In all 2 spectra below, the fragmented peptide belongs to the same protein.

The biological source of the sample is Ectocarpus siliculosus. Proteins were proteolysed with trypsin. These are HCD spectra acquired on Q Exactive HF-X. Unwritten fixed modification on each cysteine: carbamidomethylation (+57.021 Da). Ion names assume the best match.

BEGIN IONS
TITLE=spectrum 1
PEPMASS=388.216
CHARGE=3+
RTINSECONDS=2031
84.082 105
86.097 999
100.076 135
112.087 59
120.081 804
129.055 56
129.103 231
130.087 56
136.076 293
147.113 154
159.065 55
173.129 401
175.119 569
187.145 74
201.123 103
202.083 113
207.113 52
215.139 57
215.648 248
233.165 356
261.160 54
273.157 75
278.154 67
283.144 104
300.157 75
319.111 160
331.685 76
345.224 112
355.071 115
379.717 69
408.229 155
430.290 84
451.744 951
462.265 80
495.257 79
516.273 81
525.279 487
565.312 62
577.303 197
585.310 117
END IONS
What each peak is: 86.10 is Imm-L/I | 112.09 is Imm-R-NH3 | 120.08 is Imm-F | 175.12 is y1 | 202.08 is internal-SGG | 215.65 is y3++ | 233.17 is a2 | 261.16 is b2 | 379.72 is y7++ | 408.23 is y8++ | 430.29 is y3 | 451.74 is y9++ | 516.27 is y10-H2O++ | 525.28 is y10++ | 585.31 is y5-NH3
Putative IDs:
1. IFSGGVGDVRR (prob. 0.99)

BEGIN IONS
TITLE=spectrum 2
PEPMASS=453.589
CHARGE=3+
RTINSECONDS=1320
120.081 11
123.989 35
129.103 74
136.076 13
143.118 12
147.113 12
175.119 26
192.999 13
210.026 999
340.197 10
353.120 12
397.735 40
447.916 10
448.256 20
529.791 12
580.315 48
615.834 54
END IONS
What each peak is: 136.08 is Imm-Y | 175.12 is y1 | 397.74 is y7++ | 447.92 is prec-NH3+++ | 448.26 is y8++ | 529.79 is y9++ | 580.32 is y10++ | 615.83 is y11++
Putative IDs:
1. KATYTPPAPTRR (prob. 0.99)

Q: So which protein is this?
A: Uncharacterized protein (Esi_0163_0073, D7FM50).

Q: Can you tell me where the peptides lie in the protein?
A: KATYTPPAPTRR (338-349), IFSGGVGDVRR (350-360).

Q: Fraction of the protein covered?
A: They cover 23 of 432 residues (5%).